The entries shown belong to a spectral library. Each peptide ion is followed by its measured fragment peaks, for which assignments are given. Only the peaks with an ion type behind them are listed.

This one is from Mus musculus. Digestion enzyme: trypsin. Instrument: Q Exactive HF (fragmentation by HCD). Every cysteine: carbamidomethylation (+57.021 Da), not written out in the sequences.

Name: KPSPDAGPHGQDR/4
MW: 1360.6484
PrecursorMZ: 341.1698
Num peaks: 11
110.072 100 imm(H)
157.097 21 b3²⁺
175.119 55 y1
209.129 61 b2-NH3
226.155 69 b2
306.646 22 y5²⁺
313.187 17 b3
419.202 11 y8²⁺
475.227 74 y4
525.268 14 b5
612.286 31 y5
Est. probability: 99%

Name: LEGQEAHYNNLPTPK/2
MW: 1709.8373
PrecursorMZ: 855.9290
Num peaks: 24
110.072 10 imm(H)
129.103 33 y1-H2O
130.087 7 y1-NH3
136.076 6 imm(Y)
147.113 23 y1
186.088 9 int(GQ)
215.139 20 a2
226.155 23 y2-H2O
243.134 21 b2
244.166 100 y2
297.120 7 int(EGQ-H2O)
315.130 9 int(EGQ)
345.214 9 y3
424.256 22 y4-H2O
442.267 18 y4
529.216 5 int(HYNN)
737.358 7 a7
765.354 10 b7
783.435 5 y7
946.500 9 y8
947.503 10 y8 13C
1083.561 6 y9
1156.501 9 b10
1269.587 5 b11
Est. probability: 99%

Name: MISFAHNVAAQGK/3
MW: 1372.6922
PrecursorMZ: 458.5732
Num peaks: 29
110.072 45 imm(H)
120.081 25 imm(F)
129.103 37 y1-H2O
130.087 13 y1-NH3
147.113 14 y1
181.109 7 int(AH-CO)
186.124 13 y2-H2O
204.135 28 y2
207.113 35 int(SF-CO)
209.104 14 int(AH)
214.119 6 int(NV)
217.137 100 a2
235.108 13 int(SF)
245.132 6 b2
252.109 12 int(HN)
285.156 5 int(NVA)
314.182 8 y3-H2O
315.167 18 y3-NH3
332.193 8 y3
403.230 16 y4
412.723 12 y8²⁺
422.215 10 int(AHNV)
443.204 8 int(SFAH)
474.268 17 y5
565.291 5 y11²⁺
573.337 12 y6
687.380 21 y7
824.440 9 y8
895.477 5 y9
Est. probability: 99%

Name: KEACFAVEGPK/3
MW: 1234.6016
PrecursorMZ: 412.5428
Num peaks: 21
120.081 100 imm(F)
127.087 11 int(GP-CO)
129.103 40 y1-H2O
130.087 13 y1-NH3
133.043 7 imm(C(cam))
147.113 19 y1
155.082 7 int(GP)
226.155 9 y2-H2O
232.075 8 int(AC)
240.135 9 b2-H2O
244.166 22 y2
258.145 11 b2
301.187 45 y3
311.171 5 b3-H2O
329.182 6 b3
361.118 5 int(EAC)
430.230 22 y4
489.213 18 b4
529.299 34 y5
600.336 20 y6
636.282 9 b5
Est. probability: 99%

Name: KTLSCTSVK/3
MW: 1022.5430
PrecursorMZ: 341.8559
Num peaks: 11
129.103 100 y1-H2O
130.087 62 y1-NH3
133.043 21 imm(C(cam))
147.113 76 y1
213.123 8 b2-NH3
230.150 12 b2
246.182 23 y2
333.214 36 y3
412.256 15 b4-H2O
416.251 7 y4-H2O
434.262 22 y4
Est. probability: 99%